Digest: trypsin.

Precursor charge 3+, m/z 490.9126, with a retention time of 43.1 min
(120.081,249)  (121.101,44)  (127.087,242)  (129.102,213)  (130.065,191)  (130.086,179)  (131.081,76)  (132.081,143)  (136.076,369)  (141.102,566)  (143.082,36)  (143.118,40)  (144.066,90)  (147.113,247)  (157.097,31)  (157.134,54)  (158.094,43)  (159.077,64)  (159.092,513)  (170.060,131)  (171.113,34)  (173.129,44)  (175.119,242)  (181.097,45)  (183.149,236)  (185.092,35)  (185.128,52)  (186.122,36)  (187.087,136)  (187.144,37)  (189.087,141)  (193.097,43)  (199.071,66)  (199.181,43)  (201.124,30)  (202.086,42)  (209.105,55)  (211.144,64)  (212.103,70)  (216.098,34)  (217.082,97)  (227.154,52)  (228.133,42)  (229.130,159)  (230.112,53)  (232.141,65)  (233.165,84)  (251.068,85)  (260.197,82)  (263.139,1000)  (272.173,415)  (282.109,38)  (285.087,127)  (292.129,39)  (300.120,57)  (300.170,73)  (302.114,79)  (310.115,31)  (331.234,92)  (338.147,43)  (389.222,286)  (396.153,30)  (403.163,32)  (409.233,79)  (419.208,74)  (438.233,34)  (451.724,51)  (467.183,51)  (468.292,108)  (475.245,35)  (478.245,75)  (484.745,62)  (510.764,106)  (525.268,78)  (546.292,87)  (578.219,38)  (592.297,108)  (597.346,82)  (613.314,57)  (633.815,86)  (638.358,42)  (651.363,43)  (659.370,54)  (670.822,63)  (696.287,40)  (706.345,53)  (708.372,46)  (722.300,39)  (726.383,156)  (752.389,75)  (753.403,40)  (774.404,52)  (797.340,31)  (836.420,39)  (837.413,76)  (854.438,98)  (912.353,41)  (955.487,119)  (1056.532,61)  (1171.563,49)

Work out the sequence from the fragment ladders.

Neutral precursor mass: 1469.716 Da, from m/z 490.9126 at charge 3+.

y series from the C-terminal end, starting value H2O + H+ (19.018):
y1 147.113: +128.095 = K
y2 260.197: +113.084 = L/I
y3 331.234: +71.037 = A
y4 468.292: +137.058 = H
y6 726.383: +258.091 = a mass that would fit E + E
y7 854.438: +128.055 = Q
y8 955.487: +101.049 = T
y9 1056.532: +101.045 = T
y10 1171.563: +115.031 = D
From the end of the y ladder to the whole peptide (MH+): 299.16 = a gap that may be L/I + W (this step gives no order)

Reading, N- to C-terminus: [299.16]DTTQ[258.091]HALK (unresolved stretches are given as masses). Mass does not tell L from I, so L stands for either.

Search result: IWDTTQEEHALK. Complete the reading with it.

299.16 = IW (calculated 299.163)
258.091 = EE (calculated 258.085)
Calculated mass 1469.715 Da; observed 1469.716 Da.

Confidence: very high
What each peak is:
y1 +K: 147.113
y2 +L: 260.197
y3 +A: 331.234
y4 +H: 468.292
y6 +EE: 726.383
y7 +Q: 854.438
y8 +T: 955.487
y8(2+): 478.245
y9 +T: 1056.532
y10 +D: 1171.563
b2 +IW: 300.170
y1-H2O: 129.102
y1-NH3: 130.086
y6-H2O: 708.372
y7-H2O: 836.420
y7-NH3: 837.413
y7-NH3(2+): 419.208
a2: 272.173
internal-EHA: 338.147
internal-EEH: 396.153
internal-WDT: 403.163
immonium W: 159.092